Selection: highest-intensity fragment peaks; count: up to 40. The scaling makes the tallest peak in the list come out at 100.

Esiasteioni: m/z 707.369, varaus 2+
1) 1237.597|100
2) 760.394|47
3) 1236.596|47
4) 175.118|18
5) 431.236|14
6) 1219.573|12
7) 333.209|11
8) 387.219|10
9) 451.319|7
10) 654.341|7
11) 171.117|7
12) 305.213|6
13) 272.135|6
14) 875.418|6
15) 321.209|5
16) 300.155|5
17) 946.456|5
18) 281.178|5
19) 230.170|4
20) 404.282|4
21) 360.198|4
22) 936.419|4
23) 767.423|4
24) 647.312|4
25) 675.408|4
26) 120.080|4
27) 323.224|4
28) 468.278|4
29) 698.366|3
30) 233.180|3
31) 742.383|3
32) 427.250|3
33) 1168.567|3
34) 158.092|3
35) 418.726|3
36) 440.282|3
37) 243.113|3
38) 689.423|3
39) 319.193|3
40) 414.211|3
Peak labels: no ion series assigned
Peptide candidates: no peptide assigned

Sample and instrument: Taxonomy: Mus musculus. Recorded for this sample: strain: C57BL/6J; genotype: wild type; mixed in run: ages 6, 15, 24 and 30 months. Digestion enzyme: trypsin. What were the spectra measured on? Orbitrap Fusion Lumos.